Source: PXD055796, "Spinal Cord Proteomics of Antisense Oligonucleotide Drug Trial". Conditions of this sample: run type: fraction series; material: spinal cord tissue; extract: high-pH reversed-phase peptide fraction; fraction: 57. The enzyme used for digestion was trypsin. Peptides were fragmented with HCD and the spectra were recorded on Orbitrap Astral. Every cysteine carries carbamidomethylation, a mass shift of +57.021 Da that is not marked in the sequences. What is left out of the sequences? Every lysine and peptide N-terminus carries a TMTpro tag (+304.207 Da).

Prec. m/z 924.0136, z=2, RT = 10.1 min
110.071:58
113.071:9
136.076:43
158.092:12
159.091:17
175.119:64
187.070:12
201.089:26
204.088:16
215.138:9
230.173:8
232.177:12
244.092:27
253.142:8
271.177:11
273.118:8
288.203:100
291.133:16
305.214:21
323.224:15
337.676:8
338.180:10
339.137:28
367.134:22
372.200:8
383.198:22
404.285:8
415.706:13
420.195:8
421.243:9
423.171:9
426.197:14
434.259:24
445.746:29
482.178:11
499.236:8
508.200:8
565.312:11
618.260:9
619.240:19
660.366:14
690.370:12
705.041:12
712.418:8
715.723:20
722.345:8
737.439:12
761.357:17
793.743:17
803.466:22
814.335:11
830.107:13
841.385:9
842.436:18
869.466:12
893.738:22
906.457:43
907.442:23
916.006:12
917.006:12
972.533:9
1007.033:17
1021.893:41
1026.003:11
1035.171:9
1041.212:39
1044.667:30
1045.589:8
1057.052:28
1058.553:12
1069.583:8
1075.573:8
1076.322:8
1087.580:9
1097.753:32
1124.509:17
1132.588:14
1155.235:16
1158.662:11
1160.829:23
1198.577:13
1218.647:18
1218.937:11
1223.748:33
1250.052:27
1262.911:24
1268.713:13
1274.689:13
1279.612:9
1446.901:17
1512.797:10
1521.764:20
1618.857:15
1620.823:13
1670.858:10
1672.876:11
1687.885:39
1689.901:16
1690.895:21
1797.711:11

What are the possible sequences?
EQQLSANIIEELR - almost certain

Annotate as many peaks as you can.
158.092: y1-17 | 175.119: y1 | 271.177: y2-17 | 288.203: y2 | 305.214: tag ion | 434.259: b1 | 690.370: b3 | 803.466: b4 | 869.466: y7-17 | 1058.553: b7-17 | 1075.573: b7 | 1672.876: b12

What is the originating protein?
Sushi repeat-containing protein SRPX2 (SRPX2, O60687), residues 394 to 406.

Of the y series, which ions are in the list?
y1 and y2.